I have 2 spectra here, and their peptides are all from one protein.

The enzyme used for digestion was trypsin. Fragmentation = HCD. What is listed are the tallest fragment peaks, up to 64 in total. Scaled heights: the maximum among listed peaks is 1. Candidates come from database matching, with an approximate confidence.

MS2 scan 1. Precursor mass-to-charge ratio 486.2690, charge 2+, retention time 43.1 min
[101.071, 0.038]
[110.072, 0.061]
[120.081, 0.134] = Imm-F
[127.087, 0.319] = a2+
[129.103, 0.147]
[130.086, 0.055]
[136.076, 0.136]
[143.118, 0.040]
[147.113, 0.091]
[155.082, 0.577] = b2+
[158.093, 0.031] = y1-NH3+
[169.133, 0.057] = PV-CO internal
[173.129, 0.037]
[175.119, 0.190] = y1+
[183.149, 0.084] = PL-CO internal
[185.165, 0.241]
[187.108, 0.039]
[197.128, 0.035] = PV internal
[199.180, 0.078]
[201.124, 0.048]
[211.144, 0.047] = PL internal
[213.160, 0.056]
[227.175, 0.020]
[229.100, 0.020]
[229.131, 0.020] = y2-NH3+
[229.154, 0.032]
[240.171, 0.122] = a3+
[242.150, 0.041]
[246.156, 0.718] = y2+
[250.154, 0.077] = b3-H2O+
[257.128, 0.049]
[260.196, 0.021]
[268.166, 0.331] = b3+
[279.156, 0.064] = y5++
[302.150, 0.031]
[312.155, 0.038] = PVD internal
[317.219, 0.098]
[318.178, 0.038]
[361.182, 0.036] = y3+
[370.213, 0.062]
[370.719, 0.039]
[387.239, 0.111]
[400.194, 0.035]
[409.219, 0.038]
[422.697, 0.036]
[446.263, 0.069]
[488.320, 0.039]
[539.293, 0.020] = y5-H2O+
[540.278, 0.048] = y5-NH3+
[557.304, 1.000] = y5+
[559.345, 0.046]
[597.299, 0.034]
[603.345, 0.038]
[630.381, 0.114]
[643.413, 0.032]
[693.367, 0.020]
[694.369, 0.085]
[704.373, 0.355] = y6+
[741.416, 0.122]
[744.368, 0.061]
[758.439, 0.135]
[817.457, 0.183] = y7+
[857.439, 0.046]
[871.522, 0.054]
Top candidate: GPLFPVDAR, probability 0.99
Probably co-isolated: VLQALEGLK, charge 2, m/z 485.80; its peaks: 147.11 = y1+; 213.16 = b2+; 260.20 = y2+; 317.22 = y3+; 446.26 = y4+; 559.35 = y5+; 630.38 = y6+; 758.44 = y7+; 871.52 = y8+

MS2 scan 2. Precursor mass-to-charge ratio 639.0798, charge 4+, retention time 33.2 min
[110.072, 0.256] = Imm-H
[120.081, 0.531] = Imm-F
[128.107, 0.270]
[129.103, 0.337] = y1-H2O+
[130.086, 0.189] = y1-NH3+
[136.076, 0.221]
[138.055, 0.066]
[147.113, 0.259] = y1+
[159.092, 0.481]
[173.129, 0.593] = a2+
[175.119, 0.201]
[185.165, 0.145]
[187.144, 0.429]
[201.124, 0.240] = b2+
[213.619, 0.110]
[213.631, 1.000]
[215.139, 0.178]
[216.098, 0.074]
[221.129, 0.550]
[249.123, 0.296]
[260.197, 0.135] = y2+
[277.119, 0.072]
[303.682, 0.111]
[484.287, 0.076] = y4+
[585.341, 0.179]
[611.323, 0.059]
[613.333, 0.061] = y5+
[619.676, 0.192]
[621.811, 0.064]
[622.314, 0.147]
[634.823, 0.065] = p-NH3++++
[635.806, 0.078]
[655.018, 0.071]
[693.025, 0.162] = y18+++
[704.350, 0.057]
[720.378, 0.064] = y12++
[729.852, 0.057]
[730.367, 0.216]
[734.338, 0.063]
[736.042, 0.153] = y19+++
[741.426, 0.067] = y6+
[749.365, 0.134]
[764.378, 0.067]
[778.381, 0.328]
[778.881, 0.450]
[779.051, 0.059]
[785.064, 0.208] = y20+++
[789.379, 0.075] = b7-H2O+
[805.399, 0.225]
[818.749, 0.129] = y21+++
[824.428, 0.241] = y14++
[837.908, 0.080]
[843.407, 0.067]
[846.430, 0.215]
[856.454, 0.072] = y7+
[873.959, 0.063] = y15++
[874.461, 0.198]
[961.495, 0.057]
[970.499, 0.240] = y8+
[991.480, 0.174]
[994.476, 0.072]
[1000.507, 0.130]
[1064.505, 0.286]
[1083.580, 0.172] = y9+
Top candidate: VTFEDSKVHAEQVLNDKESHIK, probability 0.99

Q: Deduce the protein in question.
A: Melanoma inhibitory activity protein 2 (MIA2, Q96PC5, Homo sapiens).

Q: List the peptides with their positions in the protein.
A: VTFEDSKVHAEQVLNDKESHIK (852-873), GPLFPVDAR (1309-1317).

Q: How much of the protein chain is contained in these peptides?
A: Of the 1412 residues in the protein, the peptides cover 31, or 2%.